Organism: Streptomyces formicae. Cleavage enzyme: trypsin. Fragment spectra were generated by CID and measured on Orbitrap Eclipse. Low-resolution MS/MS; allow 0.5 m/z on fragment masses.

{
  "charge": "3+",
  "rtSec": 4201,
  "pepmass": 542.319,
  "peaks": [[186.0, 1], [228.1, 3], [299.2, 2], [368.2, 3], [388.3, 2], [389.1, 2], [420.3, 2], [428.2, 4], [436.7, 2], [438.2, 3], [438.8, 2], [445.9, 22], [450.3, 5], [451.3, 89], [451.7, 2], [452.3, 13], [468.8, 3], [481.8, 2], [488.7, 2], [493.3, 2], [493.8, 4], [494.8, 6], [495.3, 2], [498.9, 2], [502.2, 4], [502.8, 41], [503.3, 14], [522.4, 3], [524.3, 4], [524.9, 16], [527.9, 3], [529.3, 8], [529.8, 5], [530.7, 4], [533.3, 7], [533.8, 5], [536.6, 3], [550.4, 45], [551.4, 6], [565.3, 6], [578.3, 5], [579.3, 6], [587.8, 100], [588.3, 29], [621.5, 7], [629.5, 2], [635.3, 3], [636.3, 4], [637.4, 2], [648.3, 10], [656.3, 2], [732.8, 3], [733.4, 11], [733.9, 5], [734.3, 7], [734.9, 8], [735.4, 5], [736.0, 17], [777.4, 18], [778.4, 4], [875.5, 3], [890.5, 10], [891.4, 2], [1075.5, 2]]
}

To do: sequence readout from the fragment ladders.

The 3+ precursor ion, m/z 542.319, has neutral mass 1623.935 Da.

From the C-terminus, the y series, with water plus one proton (19.018) as its origin:
y1 451.3: +432.3 = K(+304.21)
y2 550.4: +99.1 = V
y3 621.5: +71.1 = A
Taking the last y ion from MH+ leaves 1003.4 = a stretch of undetermined residues

The b ions, taken from the N-terminus, build up from a proton (1.007):
b1 420.3: +419.3 = D with the terminal +304.21
b2 533.3: +113.0 = L/I
b3 648.3: +115.0 = D
b4 777.4: +129.1 = E
b5 890.5: +113.1 = L/I
b7 1075.5: +185.0 = possibly A + N, or G + Q
From the final b ion to the whole peptide (MH+ minus water): 531.4 = possibly K(+304.21) + V

The complement of y 621.5 lies 113.9 from b 890.5: N

Peptide: [TMTpro]-DLDELNAVK[TMTpro] | calculated mass: 1623.933 Da. The mass differences alone cannot distinguish L from I.

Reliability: 0.99
What each peak is: {"368.2": "y4++", "420.3": "b1", "436.7": "b5-H2O++", "445.9": "b5++", "451.3": "y1", "502.8": "b6++", "529.3": "b7-H2O++", "533.3": "b2", "550.4": "y2", "551.4": "y2 isotope", "587.8": "b8++", "621.5": "y3", "648.3": "b3", "777.4": "b4", "778.4": "b4 isotope", "890.5": "b5", "891.4": "b5 isotope", "1075.5": "b7"}